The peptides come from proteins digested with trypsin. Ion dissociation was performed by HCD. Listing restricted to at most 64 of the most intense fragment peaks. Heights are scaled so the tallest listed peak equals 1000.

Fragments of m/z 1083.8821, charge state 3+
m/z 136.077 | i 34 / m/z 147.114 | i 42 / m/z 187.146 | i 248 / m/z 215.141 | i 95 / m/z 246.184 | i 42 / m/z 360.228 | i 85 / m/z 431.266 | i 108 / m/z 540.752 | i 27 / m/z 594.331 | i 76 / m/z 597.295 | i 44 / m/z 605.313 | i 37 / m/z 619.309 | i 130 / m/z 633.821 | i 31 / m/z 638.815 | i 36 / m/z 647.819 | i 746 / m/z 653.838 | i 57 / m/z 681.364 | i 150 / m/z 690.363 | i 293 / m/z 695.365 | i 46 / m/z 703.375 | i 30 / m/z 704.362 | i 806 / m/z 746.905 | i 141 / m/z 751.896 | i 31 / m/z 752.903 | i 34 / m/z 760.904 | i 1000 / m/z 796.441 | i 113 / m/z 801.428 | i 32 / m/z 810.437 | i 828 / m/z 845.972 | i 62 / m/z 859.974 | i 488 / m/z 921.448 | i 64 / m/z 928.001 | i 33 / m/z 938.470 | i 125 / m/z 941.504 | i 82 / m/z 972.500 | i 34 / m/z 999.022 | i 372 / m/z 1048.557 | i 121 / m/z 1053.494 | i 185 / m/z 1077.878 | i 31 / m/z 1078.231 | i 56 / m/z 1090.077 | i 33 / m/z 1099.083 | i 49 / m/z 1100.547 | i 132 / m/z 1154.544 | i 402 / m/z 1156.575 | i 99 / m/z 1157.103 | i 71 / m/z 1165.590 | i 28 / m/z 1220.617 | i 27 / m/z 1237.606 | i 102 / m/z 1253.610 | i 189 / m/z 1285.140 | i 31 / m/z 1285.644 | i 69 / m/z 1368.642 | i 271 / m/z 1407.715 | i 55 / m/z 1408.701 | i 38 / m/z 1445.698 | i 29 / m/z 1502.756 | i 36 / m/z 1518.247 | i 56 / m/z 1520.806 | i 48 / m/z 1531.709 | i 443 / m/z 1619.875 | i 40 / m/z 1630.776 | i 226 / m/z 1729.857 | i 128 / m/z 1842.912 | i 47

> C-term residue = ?
Lysine, symbol K.

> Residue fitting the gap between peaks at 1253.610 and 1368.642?
The match is aspartate (D): gap 115.032, residue mass 115.027.

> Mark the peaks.
| m/z | ion |
|---|---|
| 147.114 | y1 +K |
| 246.184 | y2 +V |
| 360.228 | y3 +N |
| 431.266 | y4 +A |
| 594.331 | y5 +Y |
| 681.364 | y6 +S |
| 938.470 | y8 +QE |
| 1053.494 | y9 +D |
| 1154.544 | y10 +T |
| 1253.610 | y11 +V |
| 1368.642 | y12 +D |
| 1531.709 | y13 +Y |
| 1630.776 | y14 +V |
| 1729.857 | y15 +V |
| 1842.912 | y16 +I |
| 1518.247 | y27 2+ |
| 215.141 | b2 +TI |
| 972.500 | b8 |
| 1100.547 | b10 +GA |
| 1237.606 | b11 +H |
| 619.309 | b11 2+ |
| 647.819 | b12 2+ +G |
| 1407.715 | b13 +I |
| 704.362 | b13 2+ |
| 1520.806 | b14 +I |
| 760.904 | b14 2+ |
| 1619.875 | b15 +V |
| 810.437 | b15 2+ |
| 859.974 | b16 2+ +V |
| 941.504 | b17 2+ +Y |
| 999.022 | b18 2+ +D |
| 1048.557 | b19 2+ +V |
| 1099.083 | b20 2+ +T |
| 1220.617 | b22 2+ +DQ |
| 1285.140 | b23 2+ +E |
| 1445.698 | b26 2+ +SYA |
| 921.448 | y8-NH3 |
| 638.815 | b12-H2O 2+ |
| 695.365 | b13-H2O 2+ |
| 751.896 | b14-H2O 2+ |
| 801.428 | b15-H2O 2+ |
| 1090.077 | b20-H2O 2+ |
| 187.146 | a2 |
| 1077.878 | precursor-H2O 3+ |
| 136.077 | immonium Y |
| 1285.644 | b23 2+ M+1 |

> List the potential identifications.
{"TITSSYYRGAHGIIVVYDVTDQESYANVK": "confident, 99%"}

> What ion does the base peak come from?
At m/z 760.904: b14 2+, corresponding to the first 14 residues (TITSSYYRGAHGII), charge 2+.

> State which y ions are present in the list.
y1, y2, y3, y4, y5, y6, y8, y9, y10, y11, y12, y13, y14, y15, y16 and y27.

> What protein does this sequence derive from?
Ras-related protein Rab-1B (RAB1B, Q9H0U4), residues 72 to 100.

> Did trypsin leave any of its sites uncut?
Count: 1. Location: after R8.